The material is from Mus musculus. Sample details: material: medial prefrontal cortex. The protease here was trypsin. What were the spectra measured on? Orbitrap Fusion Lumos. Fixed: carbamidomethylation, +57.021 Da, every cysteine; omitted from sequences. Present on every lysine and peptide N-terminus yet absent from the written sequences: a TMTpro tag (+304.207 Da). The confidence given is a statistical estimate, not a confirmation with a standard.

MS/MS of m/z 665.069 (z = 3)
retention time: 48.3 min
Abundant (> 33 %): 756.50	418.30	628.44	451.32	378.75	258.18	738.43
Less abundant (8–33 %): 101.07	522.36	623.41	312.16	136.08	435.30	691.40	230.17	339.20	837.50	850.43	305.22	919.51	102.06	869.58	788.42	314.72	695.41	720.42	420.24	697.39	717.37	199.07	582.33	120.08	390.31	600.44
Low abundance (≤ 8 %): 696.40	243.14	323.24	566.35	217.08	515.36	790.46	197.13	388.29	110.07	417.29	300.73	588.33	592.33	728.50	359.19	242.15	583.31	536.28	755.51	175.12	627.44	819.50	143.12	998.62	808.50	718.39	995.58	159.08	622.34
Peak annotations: 101.07 (immonium Q), 102.06 (immonium E), 159.08 (internal-SA), 199.07 (internal-ES-H2O), 217.08 (internal-ES), 242.15 (internal-IQ), 243.14 (internal-LE), 305.22 (cleaved tag), 339.20 (internal-PIQ), 390.31 (a1), 418.30 (b1), 451.32 (y1), 515.36 (b2), 522.36 (y2), 600.44 (a3), 623.41 (y3), 628.44 (b3), 720.42 (y4-H2O), 728.50 (a4), 738.43 (y4), 756.50 (b4), 819.50 (y5-H2O), 837.50 (y5), 869.58 (b5), 995.58 (y7), 998.62 (b6)
Peptide: LPIQLESAVDTAK
ID confidence: firm
Also possible: none found
Modifications: only the fixed ones | Elemental formula: C77[13C]14H155N17[15N]4O27 | Monoisotopic mass: 1992.1752 Da | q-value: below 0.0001 | Protein: Muscarinic acetylcholine receptor M3 (Chrm3, Q9ERZ3) | Location: 426-438 | Organism: Mus musculus | Measured neutral mass: 1992.185 Da
Probable second peptide in the scan: DPAEALQLPMGYVQR [z=3] - 175.12 (y1), 588.33 (b3), 622.34 (y5), 788.42 (b5), 850.43 (y7)